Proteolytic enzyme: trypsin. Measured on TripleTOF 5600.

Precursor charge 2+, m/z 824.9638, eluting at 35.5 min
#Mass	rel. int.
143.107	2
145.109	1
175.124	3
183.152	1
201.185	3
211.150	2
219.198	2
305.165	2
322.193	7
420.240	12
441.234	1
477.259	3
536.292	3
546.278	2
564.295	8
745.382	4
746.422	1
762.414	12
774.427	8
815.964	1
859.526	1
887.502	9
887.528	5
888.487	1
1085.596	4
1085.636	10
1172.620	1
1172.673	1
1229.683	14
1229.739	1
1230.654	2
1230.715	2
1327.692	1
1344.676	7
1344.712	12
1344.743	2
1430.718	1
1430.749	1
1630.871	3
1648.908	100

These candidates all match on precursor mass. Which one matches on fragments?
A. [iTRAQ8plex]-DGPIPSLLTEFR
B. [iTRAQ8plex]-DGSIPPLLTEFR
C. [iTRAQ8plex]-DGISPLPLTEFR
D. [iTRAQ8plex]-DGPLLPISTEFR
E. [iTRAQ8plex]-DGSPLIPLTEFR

Best fit: E
Looking at matched b and y ions, we get 5 for A, 8 for B, 8 for C, 5 for D and 10 for E.

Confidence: 0.99
Identified fragments: y11 1229.68, b1 420.24, y6 762.41, y9 1085.64, b6 887.50, b3 564.30, b5 774.43, y2 322.19, y6-NH3 745.38, a3 536.29, b2 477.26, b3-H2O 546.28, y2-NH3 305.17, internal PLTE 441.23, y10 1172.67, parent-H2O 2+ 815.96